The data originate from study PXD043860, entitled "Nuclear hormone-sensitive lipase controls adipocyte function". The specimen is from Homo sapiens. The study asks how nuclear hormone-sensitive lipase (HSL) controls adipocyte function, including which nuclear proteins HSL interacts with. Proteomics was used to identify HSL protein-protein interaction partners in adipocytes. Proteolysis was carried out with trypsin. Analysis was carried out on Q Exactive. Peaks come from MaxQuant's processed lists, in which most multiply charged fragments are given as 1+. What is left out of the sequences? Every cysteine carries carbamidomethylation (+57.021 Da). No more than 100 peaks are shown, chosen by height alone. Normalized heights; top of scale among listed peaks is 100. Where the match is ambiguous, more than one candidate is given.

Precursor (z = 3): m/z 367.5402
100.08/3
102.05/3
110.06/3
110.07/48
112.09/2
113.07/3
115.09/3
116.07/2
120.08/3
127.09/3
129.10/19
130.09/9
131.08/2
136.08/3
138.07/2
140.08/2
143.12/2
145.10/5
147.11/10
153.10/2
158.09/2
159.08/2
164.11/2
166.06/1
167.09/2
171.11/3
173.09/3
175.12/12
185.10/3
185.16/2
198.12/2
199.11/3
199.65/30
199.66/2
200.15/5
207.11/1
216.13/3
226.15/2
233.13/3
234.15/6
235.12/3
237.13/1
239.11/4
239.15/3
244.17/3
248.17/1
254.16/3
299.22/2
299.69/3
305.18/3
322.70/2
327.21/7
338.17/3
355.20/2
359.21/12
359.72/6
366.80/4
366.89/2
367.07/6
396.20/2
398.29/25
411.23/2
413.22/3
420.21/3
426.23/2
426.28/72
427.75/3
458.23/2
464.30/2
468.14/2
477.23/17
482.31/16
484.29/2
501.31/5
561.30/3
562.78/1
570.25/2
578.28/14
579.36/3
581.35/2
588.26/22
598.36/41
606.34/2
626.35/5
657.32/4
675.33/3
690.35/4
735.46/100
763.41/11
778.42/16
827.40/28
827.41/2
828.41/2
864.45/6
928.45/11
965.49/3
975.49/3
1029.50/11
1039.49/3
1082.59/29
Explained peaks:
y1	147.11
y2	234.15
y3	305.18
y4	420.21
y5	477.23
y5 2+	239.11
y6	578.28
y7	675.33
y7 2+	338.17
b3	327.21
b3 2+	164.11
b4	426.28
y1-H2O	129.10
y1-NH3	130.09
y2-H2O	216.13
y7-H2O	657.32
y9-H2O	827.41
b2-NH3	239.15
b2-NH3 2+	120.08
b8-H2O	778.42
a3	299.22
a4	398.29
imm. R-NH3	112.09
Match: VRAVPTGDASK, very high
Elemental formula: C46H81N15O16 | Calculated monoisotopic mass: 1099.5986 Da | Precursor error: +0.2 ppm | Matched intensity: 30% | Cleavages seen: 8 of 10 | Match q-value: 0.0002 | Taxon: Homo sapiens | Neutral mass: 1099.599 Da | Residues whose order the peaks leave open: V1-A3